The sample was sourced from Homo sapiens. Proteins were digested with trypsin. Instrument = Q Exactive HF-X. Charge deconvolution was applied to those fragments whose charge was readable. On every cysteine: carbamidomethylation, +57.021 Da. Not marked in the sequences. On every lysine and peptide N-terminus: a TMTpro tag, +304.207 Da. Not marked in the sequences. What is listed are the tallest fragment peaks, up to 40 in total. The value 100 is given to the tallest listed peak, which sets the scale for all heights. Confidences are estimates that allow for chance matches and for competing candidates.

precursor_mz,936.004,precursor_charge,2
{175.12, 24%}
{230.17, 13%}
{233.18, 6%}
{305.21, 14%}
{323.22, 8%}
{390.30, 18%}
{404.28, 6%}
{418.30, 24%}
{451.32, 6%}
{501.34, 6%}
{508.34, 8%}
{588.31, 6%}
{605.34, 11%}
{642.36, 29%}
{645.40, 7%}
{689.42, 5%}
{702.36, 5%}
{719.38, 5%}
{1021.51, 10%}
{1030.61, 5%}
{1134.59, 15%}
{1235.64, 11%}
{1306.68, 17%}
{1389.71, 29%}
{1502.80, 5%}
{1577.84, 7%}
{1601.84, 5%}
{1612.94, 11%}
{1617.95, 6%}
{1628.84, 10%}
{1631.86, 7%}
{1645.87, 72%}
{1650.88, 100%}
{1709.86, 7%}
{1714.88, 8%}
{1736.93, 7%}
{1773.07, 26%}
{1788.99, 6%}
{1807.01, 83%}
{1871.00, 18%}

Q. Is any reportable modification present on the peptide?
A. Yes, it bears oxidation on M2.

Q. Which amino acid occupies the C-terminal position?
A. R = arginine.

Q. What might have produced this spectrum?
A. LM(ox)ATLSNTNPSFVR 99%

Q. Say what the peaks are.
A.
175.12	y1
605.34	y5
719.38	y6
1021.51	y9
1134.59	y10
1235.64	y11
1306.68	y12
418.30	b1
588.31	y5-NH3
702.36	y6-NH3
1389.71	y13-CH4SO
501.34	b2-CH4SO
390.30	a1
1871.00	p
305.21	cleaved tag

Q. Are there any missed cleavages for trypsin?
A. None were missed.

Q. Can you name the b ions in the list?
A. b1.

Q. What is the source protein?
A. Myosin-14 (MYH14, Q7Z406), residues 681 to 694.